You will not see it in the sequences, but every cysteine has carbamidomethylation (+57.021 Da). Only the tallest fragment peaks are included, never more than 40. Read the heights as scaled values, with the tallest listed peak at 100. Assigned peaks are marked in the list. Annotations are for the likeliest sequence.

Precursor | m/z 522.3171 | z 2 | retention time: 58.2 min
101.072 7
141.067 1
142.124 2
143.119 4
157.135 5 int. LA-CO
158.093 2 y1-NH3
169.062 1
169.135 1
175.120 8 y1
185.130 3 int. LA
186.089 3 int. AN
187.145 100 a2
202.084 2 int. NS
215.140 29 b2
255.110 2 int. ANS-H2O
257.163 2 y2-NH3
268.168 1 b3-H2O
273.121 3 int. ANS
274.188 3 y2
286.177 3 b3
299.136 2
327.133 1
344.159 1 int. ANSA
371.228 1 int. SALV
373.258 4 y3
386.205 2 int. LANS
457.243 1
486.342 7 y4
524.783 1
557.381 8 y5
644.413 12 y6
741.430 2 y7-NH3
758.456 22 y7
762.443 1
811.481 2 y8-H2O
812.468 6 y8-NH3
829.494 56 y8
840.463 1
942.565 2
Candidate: TLANSALVVR [confident, 99%]
Theoretical neutral mass: 1042.6135 Da | Mass error: +5.9 ppm | Share of listed intensity explained: 92% | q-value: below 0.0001 | Residues the ladder does not order: T1-L2

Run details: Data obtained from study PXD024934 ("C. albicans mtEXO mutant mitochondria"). This one is from Candida albicans. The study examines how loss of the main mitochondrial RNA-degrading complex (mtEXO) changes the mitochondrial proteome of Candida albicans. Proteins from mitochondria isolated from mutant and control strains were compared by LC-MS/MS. The peptides result from digestion with trypsin. Mass spectrometer LTQ Orbitrap Elite, fragmentation HCD.